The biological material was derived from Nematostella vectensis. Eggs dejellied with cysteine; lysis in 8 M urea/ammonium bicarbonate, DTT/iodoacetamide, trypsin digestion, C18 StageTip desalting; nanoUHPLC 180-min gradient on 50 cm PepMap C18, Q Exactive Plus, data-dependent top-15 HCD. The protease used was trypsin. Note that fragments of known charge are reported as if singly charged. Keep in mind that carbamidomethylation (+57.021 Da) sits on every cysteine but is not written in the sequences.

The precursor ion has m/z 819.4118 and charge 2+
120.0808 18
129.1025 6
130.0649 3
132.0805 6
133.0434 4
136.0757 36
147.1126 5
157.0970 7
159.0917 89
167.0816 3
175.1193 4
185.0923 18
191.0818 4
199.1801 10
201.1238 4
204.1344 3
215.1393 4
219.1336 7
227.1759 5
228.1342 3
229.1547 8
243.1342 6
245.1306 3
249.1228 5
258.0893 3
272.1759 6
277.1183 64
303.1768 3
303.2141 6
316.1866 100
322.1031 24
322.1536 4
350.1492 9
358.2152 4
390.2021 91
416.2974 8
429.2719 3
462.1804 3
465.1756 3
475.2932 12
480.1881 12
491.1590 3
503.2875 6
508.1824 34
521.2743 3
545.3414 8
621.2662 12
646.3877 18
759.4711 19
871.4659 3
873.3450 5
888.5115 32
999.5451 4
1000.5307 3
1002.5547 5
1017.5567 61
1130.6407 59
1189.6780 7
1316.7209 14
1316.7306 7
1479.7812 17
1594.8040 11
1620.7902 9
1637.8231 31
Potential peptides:
1. [Carbamyl]-DYWLEELTELRK - 80%
Precursor neutral mass: 1636.809 Da
Fragment annotation:
129.1025	y1-H2O
136.0757	imm Y
147.1126	y1
159.0917	imm W
215.1393	internal LT
243.1342	internal LE
303.2141	y2
322.1031	b2
322.1536	internal YW-CO
350.1492	internal YW
416.2974	y3
480.1881	a3
508.1824	b3
545.3414	y4
621.2662	b4
646.3877	y5
759.4711	y6
888.5115	y7
999.5451	y8-H2O
1000.5307	y8-NH3
1017.5567	y8
1130.6407	y9
1316.7209	y10
1479.7812	y11
1637.8231	prec